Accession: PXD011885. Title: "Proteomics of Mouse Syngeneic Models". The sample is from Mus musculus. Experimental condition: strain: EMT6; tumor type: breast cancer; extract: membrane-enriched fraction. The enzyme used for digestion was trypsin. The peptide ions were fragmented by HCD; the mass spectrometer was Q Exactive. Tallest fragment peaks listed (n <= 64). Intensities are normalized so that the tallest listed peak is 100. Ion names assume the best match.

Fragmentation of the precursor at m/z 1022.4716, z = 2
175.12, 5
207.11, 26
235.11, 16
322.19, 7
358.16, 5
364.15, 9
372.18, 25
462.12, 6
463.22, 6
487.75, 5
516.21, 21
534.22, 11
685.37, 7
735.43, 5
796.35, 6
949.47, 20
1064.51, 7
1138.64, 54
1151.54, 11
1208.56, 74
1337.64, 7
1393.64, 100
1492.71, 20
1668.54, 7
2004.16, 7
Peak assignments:
- y1+, 175.12
- y2+, 322.19
- y5+, 685.37
- y7+, 949.47
- y8+, 1064.51
- y9+, 1151.54
- y10+, 1208.56
- y12+, 1393.64
- y13+, 1492.71
- b2+, 235.11
- b3+, 364.15
- b5-H2O+, 534.22
- a2+, 207.11
First choice: SFESTVGQGSDTYSYIFR, 99%
Mods: none
Calculated mass: 2042.9222 Da
Precursor error: +3.2 ppm
Cleavages seen: 11 of 17
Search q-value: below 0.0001
Protein match: Cation-dependent mannose-6-phosphate receptor (M6pr, P24668)
Protein positions: 60-77
Organism: Mus musculus
Residues whose order the peaks leave open: S1-F2, S4-T5, G7-Q8, T12-Y13, S14-I16